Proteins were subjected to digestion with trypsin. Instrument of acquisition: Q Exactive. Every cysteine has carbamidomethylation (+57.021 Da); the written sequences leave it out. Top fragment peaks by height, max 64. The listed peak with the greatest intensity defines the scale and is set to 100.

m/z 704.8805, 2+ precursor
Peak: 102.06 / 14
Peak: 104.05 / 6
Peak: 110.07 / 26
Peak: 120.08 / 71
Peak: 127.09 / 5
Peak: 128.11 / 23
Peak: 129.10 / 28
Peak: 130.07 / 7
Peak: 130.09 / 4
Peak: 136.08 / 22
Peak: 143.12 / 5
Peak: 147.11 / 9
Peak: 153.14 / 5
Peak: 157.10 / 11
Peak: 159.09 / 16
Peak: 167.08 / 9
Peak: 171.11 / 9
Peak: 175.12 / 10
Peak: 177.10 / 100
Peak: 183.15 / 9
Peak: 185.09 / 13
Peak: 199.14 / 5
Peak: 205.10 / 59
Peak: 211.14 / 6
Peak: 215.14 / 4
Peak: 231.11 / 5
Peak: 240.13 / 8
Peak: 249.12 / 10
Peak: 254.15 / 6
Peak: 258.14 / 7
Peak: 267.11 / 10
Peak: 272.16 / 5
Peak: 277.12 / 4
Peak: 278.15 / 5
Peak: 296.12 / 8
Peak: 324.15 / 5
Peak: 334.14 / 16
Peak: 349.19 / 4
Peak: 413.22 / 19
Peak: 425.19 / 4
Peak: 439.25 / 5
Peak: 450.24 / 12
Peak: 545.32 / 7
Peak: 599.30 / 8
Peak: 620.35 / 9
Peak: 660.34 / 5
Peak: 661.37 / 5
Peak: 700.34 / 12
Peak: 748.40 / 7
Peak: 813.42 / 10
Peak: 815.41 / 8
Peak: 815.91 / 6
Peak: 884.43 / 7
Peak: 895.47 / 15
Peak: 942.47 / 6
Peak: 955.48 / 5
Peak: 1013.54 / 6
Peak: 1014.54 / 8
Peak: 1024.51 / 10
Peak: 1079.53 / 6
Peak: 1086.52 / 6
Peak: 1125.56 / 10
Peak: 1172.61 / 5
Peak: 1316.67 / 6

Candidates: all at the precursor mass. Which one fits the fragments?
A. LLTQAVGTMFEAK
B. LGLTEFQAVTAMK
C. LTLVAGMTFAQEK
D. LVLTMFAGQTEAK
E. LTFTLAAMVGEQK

Select B (LGLTEFQAVTAMK). Count of matched b and y ions: 1 for A, 10 for B, 2 for C, 1 for D and 2 for E.

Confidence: firm, 99%
Annotated peaks: 147.11 y1, 278.15 y2, 349.19 y3, 450.24 y4, 620.35 y6, 748.40 y7, 895.47 y8, 1024.51 y9, 1125.56 y10, 171.11 b2, 129.10 y1-H2O, 130.09 y1-NH3, 143.12 a2, 254.15 int. GLT-H2O, 272.16 int. GLT, 102.06 immonium E, 104.05 immonium M, 120.08 immonium F